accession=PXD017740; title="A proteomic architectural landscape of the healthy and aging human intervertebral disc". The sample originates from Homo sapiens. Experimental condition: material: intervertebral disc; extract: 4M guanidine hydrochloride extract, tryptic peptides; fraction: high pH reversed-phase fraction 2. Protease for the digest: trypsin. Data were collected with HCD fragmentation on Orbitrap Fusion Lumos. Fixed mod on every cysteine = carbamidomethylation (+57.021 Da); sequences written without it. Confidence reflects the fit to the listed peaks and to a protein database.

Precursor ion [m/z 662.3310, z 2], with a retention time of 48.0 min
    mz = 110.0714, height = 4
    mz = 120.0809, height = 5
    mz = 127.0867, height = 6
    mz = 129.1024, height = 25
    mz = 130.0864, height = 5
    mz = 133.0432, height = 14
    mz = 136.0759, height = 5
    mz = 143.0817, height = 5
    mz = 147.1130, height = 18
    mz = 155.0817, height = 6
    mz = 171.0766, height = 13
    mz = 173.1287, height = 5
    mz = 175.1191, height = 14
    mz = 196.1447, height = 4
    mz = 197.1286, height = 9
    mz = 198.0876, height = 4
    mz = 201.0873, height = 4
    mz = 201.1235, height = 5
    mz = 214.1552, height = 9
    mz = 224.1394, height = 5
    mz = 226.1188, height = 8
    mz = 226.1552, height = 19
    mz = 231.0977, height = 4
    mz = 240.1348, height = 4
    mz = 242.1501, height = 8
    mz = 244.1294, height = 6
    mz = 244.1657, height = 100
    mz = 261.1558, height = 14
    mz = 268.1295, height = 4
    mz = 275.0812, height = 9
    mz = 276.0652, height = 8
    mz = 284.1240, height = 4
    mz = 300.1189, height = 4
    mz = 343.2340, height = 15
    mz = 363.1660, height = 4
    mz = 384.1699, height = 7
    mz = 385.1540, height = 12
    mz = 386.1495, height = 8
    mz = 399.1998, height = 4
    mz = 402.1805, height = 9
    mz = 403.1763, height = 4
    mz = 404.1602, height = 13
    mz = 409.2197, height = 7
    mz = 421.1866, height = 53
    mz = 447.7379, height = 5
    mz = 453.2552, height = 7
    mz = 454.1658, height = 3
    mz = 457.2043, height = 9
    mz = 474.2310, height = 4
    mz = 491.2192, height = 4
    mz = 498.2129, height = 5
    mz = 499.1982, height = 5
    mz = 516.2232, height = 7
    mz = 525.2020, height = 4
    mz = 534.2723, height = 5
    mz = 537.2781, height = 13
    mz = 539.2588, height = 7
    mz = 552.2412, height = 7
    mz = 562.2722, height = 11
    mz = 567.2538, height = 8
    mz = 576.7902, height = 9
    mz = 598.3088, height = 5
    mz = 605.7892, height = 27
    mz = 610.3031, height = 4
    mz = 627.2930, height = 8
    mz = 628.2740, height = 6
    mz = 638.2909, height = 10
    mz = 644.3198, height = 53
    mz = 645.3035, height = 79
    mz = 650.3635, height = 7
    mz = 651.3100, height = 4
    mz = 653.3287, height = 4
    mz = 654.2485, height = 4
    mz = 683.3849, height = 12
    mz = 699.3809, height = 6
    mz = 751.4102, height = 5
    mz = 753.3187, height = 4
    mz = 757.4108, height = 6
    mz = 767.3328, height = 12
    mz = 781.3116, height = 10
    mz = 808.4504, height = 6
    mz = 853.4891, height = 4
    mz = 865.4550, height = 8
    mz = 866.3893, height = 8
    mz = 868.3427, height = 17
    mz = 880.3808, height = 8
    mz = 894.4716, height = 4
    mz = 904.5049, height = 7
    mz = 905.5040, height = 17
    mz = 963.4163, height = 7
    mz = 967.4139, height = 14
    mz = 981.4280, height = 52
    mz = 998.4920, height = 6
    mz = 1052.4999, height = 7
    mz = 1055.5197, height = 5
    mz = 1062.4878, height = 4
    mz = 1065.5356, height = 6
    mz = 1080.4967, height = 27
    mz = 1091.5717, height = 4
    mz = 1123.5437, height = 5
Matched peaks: 147.1130: y1; 244.1657: y2; 343.2340: y3; 757.4108: y7; 894.4716: y8; 447.7379: y8 2+; 1123.5437: y11; 562.2722: y11 2+; 605.7892: y12 2+; 201.1235: b2; 567.2538: b6; 638.2909: b7; 767.3328: b8; 384.1699: b8 2+; 981.4280: b10; 491.2192: b10 2+; 1080.4967: b11; 129.1024: y1-H2O; 130.0864: y1-NH3; 226.1552: y2-H2O; 240.1348: b3-H2O; 963.4163: b10-H2O; 1062.4878: b11-H2O; 173.1287: a2; 539.2588: a6; 1052.4999: a11; 653.3287: prec-H2O 2+; 110.0714: imm H
Best match: ISGGDHAEVDVPK
Chance of being right: 99%
Modified residues: none
Elemental formula: C56H90N16O21
Calculated monoisotopic mass: 1322.6466 Da
Precursor error: +0.6 ppm
Share of listed intensity explained: 37%
Backbone bonds with an ion: 9 of 12
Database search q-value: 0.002
Source protein: Tenascin (TNC, P24821)
Residues: 930-942
Taxon: Homo sapiens
Precursor neutral mass: 1322.647 Da
Cleavage: one end was not made by the enzyme